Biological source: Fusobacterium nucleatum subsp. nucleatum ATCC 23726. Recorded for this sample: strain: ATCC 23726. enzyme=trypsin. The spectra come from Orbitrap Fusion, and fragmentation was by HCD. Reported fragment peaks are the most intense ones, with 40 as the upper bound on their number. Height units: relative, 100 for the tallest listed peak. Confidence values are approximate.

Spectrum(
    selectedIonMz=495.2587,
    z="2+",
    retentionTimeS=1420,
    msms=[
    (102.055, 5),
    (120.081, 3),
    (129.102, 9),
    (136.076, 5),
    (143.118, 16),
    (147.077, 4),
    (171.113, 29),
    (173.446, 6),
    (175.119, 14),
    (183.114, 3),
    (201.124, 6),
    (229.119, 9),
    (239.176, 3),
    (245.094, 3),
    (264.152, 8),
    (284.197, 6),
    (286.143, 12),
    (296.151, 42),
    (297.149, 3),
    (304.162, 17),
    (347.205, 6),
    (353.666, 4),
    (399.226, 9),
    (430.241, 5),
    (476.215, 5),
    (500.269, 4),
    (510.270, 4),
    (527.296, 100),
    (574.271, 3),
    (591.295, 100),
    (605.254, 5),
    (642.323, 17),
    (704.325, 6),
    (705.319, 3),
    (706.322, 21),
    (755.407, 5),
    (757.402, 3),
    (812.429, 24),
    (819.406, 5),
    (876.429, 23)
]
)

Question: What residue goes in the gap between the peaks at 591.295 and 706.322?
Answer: The observed gap, 115.027, agrees with the residue mass of aspartate (D), 115.027.

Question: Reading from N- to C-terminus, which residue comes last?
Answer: Arginine, R.

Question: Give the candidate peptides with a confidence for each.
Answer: LGLDPM[Oxidation]TAR
Estimated confidence: 0.99
Close rivals: none

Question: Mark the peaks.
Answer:
mz,ion
143.118,a2
171.113,b2
175.119,y1
201.124,internal LD-CO
229.119,internal LD
264.152,y5-CH4SO++
284.197,b3
286.143,internal GLD
296.151,y5++
347.205,y3
353.666,y6++
399.226,b4
430.241,y4-CH4SO
527.296,y5-CH4SO
574.271,y5-NH3
591.295,y5
642.323,y6-CH4SO
706.322,y6
755.407,y7-CH4SO
812.429,y8-CH4SO
819.406,y7
876.429,y8

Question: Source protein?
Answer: Riboflavin biosynthesis protein RibBA (ribA, D5RAX5), residues 67 to 75.

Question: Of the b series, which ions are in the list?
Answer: b2, b3 and b4.

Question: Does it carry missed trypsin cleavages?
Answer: Missed cleavages: none.

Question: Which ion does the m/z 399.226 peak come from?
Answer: m/z 399.226 is due to b4, that is, the first 4 residues (LGLD), charge 1+.